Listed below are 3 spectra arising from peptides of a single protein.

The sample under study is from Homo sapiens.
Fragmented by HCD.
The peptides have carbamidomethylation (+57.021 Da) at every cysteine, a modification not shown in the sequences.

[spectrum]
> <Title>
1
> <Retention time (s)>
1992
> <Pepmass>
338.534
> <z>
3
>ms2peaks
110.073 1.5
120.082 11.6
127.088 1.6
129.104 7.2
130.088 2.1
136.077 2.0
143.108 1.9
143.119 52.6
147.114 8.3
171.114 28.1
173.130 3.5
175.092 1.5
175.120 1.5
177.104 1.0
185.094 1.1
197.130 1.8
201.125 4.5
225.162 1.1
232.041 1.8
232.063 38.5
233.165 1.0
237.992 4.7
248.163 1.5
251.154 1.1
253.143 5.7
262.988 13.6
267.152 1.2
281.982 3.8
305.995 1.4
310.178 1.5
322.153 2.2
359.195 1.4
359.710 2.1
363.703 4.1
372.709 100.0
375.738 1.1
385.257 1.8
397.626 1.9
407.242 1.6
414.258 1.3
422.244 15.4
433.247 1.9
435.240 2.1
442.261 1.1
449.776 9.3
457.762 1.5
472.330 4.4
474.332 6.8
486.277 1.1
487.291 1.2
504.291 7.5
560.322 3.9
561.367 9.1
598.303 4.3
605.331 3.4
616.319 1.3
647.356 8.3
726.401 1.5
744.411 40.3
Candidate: VAVPSHLYK
Est. probability: 99%
Runners-up: none
Fragment matches:
- 110.073: imm(H)
- 129.104: y1-H2O
- 130.088: y1-NH3
- 136.077: imm(Y)
- 143.119: a2
- 147.114: y1
- 171.114: b2
- 185.094: internal PS
- 197.130: internal VP
- 251.154: internal HL
- 310.178: y2
- 322.153: internal PSH
- 363.703: y6-H2O^2
- 372.709: y6^2
- 422.244: y7^2
- 435.240: internal PSHL
- 457.762: y8^2
- 560.322: y4
- 598.303: internal PSHLY
- 647.356: y5
- 726.401: y6-H2O
- 744.411: y6

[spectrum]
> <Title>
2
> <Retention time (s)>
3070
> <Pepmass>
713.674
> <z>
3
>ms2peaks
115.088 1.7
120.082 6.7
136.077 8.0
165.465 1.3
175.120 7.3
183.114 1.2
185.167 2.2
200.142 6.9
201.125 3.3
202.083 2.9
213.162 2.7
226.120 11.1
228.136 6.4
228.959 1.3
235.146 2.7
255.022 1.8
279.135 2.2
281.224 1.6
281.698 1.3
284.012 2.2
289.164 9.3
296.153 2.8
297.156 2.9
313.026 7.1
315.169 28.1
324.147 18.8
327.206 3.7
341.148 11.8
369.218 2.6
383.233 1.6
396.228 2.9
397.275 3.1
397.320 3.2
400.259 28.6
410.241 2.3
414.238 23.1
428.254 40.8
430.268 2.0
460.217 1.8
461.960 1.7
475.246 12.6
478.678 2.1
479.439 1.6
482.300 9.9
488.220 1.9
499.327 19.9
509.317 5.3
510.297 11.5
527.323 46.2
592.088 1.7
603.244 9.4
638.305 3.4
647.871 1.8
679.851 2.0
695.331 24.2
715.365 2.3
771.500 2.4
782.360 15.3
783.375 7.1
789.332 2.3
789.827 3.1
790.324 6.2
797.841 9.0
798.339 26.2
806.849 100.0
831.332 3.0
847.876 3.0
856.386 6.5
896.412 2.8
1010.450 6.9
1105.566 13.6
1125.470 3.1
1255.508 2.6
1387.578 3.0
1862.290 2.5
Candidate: LSNIVPQDFDNNSGYWNR
Est. probability: 99%
Runners-up: none
Fragment matches:
- 120.082: imm(F)
- 136.077: imm(Y)
- 175.120: y1
- 183.114: b2-H2O
- 185.167: internal IV-CO
- 200.142: internal NI-CO
- 201.125: b2
- 202.083: internal SN
- 213.162: internal IV
- 226.120: internal PQ
- 228.136: internal NI
- 289.164: y2
- 297.156: b3-H2O
- 315.169: b3
- 327.206: internal NIV
- 341.148: internal PQD
- 400.259: a4
- 410.241: b4-H2O
- 414.238: internal SNIV
- 428.254: b4
- 475.246: y3
- 488.220: internal PQDF
- 499.327: a5
- 509.317: b5-H2O
- 510.297: b5-NH3
- 527.323: b5
- 603.244: internal PQDFD
- 638.305: y4
- 695.331: y5
- 782.360: y6
- 797.841: y13-H2O^2
- 798.339: y13-NH3^2
- 806.849: y13^2
- 847.876: y14-NH3^2
- 856.386: y14^2
- 896.412: y7
- 1010.450: y8
- 1125.470: y9
- 1387.578: y11

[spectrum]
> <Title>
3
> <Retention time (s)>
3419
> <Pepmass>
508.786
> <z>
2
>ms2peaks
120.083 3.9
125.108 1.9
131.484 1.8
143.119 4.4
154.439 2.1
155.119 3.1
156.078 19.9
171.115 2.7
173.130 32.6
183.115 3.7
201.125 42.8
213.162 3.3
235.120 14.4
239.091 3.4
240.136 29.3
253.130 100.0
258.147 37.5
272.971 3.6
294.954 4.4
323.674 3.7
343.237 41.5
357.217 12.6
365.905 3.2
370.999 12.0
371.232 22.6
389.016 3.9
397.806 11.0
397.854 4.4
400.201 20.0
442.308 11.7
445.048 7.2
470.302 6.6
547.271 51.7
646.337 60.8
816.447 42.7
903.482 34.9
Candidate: LSGLVFFPH
Est. probability: 99%
Runners-up: none
Fragment matches:
- 120.083: imm(F)
- 143.119: internal GL-CO
- 156.078: y1
- 171.115: internal GL
- 173.130: a2
- 183.115: b2-H2O
- 201.125: b2
- 213.162: internal LV
- 235.120: y2-H2O
- 240.136: b3-H2O
- 253.130: y2
- 258.147: b3
- 323.674: y5^2
- 343.237: a4
- 357.217: internal SGLV
- 371.232: b4
- 400.201: y3
- 442.308: a5
- 470.302: b5
- 547.271: y4
- 646.337: y5
- 816.447: y7
- 903.482: y8

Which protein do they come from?
Nuclease EXOG, mitochondrial (EXOG, Q9Y2C4).

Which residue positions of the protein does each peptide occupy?
LSNIVPQDFDNNSGYWNR (160-177), VAVPSHLYK (222-230), LSGLVFFPH (275-283).

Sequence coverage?
They account for 36 of the protein's 368 residues (10%).